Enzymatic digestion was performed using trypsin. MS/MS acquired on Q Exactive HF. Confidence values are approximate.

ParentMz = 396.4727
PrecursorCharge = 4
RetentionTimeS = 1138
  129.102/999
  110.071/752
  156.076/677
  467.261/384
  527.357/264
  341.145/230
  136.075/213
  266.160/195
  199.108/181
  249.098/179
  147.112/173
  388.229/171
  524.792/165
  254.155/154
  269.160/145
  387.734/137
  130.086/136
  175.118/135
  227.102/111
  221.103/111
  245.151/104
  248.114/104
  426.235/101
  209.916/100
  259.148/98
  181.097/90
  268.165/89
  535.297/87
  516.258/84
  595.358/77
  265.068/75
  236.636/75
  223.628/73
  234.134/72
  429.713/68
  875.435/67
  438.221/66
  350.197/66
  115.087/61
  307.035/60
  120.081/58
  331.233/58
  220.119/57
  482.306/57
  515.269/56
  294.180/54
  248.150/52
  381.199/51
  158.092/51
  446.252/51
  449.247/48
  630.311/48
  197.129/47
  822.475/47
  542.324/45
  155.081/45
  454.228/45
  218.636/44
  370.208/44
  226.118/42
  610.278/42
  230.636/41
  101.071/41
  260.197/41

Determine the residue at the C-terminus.
Residue: histidine (H).

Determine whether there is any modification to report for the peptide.
No.

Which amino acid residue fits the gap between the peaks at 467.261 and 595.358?
The residue matching the gap of 128.097 is lysine (K), residue mass 128.095.

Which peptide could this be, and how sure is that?
HKPTAPENIKPTLH [98%]

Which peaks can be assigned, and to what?
y1	156.08
y2	269.16
y3	370.21
y4	467.26
y4^2+	234.13
y5	595.36
y7	822.48
y9^2+	524.79
y9^3+	350.20
b2	266.16
b5	535.30
b7^2+	381.20
b8	875.44
b8^2+	438.22
y4-H2O	449.25
b2-H2O	248.15
b4-H2O	446.25
b4-H2O^2+	223.63
b5-H2O^2+	259.15
b8-NH3^2+	429.71
internal PEN	341.15
internal PENI	454.23
internal PTAPEN	610.28
imm(H)	110.07

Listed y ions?
y1, y2, y3, y4, y5, y7 and y9.

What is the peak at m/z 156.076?
Ion y1 is the peak at m/z 156.076: the last residue (H), charge 1+.

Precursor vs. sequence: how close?
The deviation from the calculated m/z of 396.4730 is -0.7 ppm.

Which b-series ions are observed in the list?
b2, b5, b7 and b8.